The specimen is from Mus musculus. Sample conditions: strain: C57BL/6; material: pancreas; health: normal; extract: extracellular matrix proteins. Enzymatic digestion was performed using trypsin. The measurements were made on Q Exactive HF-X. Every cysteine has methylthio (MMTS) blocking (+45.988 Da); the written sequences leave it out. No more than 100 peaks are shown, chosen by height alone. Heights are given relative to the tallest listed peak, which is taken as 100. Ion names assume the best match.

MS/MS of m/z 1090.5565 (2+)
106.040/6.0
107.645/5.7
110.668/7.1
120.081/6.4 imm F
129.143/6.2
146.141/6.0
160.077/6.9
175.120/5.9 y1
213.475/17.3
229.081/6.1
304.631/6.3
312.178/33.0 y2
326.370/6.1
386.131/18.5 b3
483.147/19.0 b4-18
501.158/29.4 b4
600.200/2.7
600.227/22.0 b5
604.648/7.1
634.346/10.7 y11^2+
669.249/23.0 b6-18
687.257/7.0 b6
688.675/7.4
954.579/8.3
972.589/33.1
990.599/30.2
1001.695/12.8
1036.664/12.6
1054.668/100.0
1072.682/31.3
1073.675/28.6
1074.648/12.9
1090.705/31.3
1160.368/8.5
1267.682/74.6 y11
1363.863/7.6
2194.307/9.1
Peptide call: (fo)-NNEDVSIIPPLFTVSVDHR (tentative, 40%); anything else (tentative, 60%)